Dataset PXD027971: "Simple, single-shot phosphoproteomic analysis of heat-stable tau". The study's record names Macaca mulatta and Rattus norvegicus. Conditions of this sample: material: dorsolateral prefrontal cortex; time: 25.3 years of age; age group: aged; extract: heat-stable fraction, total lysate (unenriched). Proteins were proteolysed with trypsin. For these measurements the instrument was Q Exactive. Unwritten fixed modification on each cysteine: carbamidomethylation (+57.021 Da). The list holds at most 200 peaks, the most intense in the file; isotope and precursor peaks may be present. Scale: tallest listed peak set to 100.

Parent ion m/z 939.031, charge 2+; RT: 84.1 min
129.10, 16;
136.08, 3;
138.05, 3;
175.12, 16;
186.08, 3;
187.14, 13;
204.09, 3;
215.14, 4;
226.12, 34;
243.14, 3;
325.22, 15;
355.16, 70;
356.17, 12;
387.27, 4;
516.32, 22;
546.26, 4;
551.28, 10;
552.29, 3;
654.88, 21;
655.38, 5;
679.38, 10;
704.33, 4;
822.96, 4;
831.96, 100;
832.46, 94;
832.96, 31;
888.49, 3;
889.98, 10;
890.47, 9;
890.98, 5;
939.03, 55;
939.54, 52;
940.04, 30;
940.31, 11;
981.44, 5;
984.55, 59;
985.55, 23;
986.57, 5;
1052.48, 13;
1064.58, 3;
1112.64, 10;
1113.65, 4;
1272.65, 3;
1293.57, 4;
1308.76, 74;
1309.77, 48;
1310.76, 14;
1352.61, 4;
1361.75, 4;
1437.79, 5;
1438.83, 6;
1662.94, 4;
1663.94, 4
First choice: TLPQEPVKPQKDEVLR, probability 99%
Modifications: none
Bond coverage: 8 of 15
Measured neutral mass: 1876.047 Da
Order taken from the database: T1-L2, P3-Q4, P6-V7, P9-D12, V14-L15
Fragment ions: 831.96 = y14(2+); 832.46 = y14(2+)+i; 1308.76 = y11; 355.16 = int. PQE; 984.55 = y8; 1309.77 = y11+i; 226.12 = int. PQ; 832.96 = y14(2+)+2i; 985.55 = y8+i; 516.32 = y4; 654.88 = y11(2+); 175.12 = y1; 325.22 = int. PVK; 1310.76 = y11+2i; 187.14 = a2; 356.17 = int. PQE+i; 679.38 = int. PQEPVK; 551.28 = b5-H2O; 1112.64 = y9; 655.38 = y11(2+)+i; 1437.79 = y12; 1361.75 = b12; 215.14 = b2; 1663.94 = y14+i; 822.96 = y14-H2O(2+); 1662.94 = y14; 1113.65 = y9+i; 387.27 = y3; 552.29 = b5-H2O+i